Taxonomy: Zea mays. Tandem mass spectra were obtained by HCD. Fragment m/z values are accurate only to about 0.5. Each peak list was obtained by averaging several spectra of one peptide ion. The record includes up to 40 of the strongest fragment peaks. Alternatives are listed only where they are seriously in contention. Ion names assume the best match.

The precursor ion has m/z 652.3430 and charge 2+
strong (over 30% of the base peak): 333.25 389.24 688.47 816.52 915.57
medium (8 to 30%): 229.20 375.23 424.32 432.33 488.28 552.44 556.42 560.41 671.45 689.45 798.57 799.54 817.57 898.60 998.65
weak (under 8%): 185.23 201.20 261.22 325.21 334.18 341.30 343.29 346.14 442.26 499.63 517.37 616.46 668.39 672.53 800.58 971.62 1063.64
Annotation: 333.25 -> y(3) | 432.33 -> y(4) | 560.41 -> y(5) | 688.47 -> y(6) | 816.52 -> y(7) | 915.57 -> y(8) | 389.24 -> b(4) | 488.28 -> b(5) | 616.46 -> b(6) | 971.62 -> b(9) | 229.20 -> y(2)-NH3 | 671.45 -> y(6)-NH3 | 798.57 -> y(7)-H2O | 799.54 -> y(7)-NH3 | 898.60 -> y(8)-NH3 | 672.53 -> y(6)-NH3+i | 689.45 -> y(6)+i | 800.58 -> y(7)-NH3+i | 817.57 -> y(7)+i
Potential peptides:
* AGLM(ox)VQQQVSAR (confidence 99%)
Formula: C53H94N18O18S
Theoretical neutral mass: 1302.6714 Da
Bonds covered: 6 of 11
Order not fixed by the main ion series: A1-M4, S10-R12